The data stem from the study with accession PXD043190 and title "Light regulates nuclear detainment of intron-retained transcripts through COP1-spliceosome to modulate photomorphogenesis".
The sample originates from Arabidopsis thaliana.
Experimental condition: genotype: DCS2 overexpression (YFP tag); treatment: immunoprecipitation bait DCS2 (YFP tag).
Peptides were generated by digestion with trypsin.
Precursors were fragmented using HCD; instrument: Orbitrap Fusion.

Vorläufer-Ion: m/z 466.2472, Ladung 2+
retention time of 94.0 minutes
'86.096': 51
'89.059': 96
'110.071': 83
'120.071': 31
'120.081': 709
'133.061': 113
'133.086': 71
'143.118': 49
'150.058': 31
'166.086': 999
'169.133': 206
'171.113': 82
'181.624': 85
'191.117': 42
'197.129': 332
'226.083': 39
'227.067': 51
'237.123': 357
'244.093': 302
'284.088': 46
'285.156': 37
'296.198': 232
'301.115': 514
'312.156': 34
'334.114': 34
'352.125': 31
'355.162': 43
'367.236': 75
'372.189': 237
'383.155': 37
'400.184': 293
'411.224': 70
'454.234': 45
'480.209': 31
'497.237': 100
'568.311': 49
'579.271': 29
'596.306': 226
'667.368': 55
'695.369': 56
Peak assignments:
- 166.086: y1 +F
- 237.123: y2 +A
- 244.093: b2 +DQ
- 301.115: b3 +G
- 400.184: b4 +V
- 497.237: b5 +P
- 596.306: b6 +V
- 695.369: b7 +V
- 226.083: b2-18
- 227.067: b2-17
- 284.088: b3-17
- 383.155: b4-17
- 480.209: b5-17
- 372.189: a4
- 568.311: a6
- 143.118: VA-28 internal
- 169.133: VP-28 internal
- 171.113: VA internal
- 197.129: VP internal
- 285.156: QGV internal
- 296.198: VPV internal
- 367.236: PVVA internal
- 120.081: F immonium
ID: DQGVPVVAF
ID confidence: 0.99
Modified residues: none
Chemical formula: C43H66N10O13
Calculated mass: 930.4811 Da
Mass error: -1.3 ppm
Share of listed intensity explained: 84%
Bond coverage: 7 of 8
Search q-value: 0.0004
Specificity: one end was not made by the enzyme